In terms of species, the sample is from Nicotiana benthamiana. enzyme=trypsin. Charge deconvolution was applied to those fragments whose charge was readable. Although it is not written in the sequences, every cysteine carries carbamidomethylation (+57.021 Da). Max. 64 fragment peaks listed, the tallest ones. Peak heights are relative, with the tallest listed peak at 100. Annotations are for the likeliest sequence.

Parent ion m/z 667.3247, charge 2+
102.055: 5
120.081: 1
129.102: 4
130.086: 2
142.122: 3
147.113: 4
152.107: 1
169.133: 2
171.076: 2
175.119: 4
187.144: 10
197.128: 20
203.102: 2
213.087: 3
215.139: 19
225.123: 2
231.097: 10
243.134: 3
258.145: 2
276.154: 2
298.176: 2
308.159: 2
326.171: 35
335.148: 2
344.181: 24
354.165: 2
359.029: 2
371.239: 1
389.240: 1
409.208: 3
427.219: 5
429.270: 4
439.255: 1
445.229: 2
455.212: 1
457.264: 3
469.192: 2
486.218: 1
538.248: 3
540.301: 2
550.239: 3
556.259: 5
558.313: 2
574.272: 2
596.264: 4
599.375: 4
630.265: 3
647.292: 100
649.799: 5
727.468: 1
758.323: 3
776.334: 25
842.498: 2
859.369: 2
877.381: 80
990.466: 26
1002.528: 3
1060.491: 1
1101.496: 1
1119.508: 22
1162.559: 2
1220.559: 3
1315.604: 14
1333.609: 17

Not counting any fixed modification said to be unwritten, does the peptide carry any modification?
The answer is no.

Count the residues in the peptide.
Residue count: 11.

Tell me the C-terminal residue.
Arginine [R].

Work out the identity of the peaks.
y1 +R (175.119), y2 +C (335.148), y4 +SQ (550.239), y5 +P (647.292), y6 +E (776.334), y7 +T (877.381), y8 +I (990.466), y9 +E (1119.508), y10 +T (1220.559), b2 +LT (215.139), b3 +E (344.181), b4 +I (457.264), b5 +T (558.313), y5-NH3 (630.265), y6-H2O (758.323), y7-H2O (859.369), y9-H2O (1101.496), b2-H2O (197.128), b3-H2O (326.171), b4-H2O (439.255), b5-H2O (540.301), a2 (187.144), a4 (429.270), int TE-CO (203.102), int TE-H2O (213.087), int EI-H2O (225.123), int TE (231.097), int EI (243.134), int TEIT (445.229), imm. E (102.055)

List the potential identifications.
* LTEITEPSQCR	99%

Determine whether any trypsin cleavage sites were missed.
Count: 0.

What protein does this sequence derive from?
Protein TOPLESS-like (LOC104243280, A0A1U7Y468, Nicotiana sylvestris), residues 746 to 756; it is shared, with other genes numbering 2.

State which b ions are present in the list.
b2, b3, b4 and b5.

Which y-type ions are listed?
y1, y2, y4, y5, y6, y7, y8, y9 and y10.